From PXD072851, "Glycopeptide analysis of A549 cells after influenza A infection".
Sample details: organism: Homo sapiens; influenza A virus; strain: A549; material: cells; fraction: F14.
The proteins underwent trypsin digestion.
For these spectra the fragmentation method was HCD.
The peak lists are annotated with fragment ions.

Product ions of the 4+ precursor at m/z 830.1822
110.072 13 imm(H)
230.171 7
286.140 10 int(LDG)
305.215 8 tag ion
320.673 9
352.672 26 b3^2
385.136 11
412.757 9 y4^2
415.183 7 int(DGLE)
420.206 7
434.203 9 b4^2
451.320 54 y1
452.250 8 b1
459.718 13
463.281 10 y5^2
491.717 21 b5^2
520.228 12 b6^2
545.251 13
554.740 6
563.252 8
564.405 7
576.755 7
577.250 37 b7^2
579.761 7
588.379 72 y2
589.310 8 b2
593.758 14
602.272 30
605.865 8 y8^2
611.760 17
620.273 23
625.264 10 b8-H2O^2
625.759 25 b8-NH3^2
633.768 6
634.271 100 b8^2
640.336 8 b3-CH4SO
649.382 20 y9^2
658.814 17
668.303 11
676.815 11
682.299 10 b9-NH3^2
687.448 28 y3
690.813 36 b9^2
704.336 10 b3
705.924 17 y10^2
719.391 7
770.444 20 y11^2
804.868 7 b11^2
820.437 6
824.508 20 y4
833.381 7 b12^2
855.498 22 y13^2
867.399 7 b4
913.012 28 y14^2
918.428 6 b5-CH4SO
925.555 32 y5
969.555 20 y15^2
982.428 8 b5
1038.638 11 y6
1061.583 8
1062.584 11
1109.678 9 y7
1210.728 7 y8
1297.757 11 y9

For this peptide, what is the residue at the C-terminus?
Lysine (K)

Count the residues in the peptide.
24 residues in total.

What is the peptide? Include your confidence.
#1 [+304.2071]-M[+15.9949]HDYDGNNLLDGLELSTAITHVHK[+304.2071]: 99%

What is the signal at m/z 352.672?
At m/z 352.672 the ion is b3^2, which denotes the first 3 residues (MHD), charge 2+.

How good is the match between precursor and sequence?
The deviation from the calculated m/z of 830.1825 is -0.3 ppm.

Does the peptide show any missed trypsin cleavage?
None were missed.